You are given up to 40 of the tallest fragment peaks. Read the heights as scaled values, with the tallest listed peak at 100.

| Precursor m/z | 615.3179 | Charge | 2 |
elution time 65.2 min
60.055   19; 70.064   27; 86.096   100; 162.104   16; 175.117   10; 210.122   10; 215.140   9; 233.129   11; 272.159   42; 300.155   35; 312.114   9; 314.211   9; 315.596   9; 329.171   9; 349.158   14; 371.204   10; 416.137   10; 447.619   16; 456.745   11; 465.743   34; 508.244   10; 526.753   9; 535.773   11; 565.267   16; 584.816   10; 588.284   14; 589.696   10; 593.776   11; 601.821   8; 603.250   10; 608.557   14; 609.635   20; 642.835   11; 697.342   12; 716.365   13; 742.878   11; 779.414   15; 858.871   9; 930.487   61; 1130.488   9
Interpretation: not identified
Neutral mass: 1228.621 Da

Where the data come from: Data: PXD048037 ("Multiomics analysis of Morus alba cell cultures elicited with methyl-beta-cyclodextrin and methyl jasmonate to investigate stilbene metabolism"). The sample derives from Morus alba. Recorded for this sample: material: suspension culture cells; extract: total protein, phenol extraction, tryptic digest; time: 48 h. The proteins underwent trypsin digestion. Precursors were fragmented using CID; instrument: 6550 iFunnel Q-TOF LC/MS.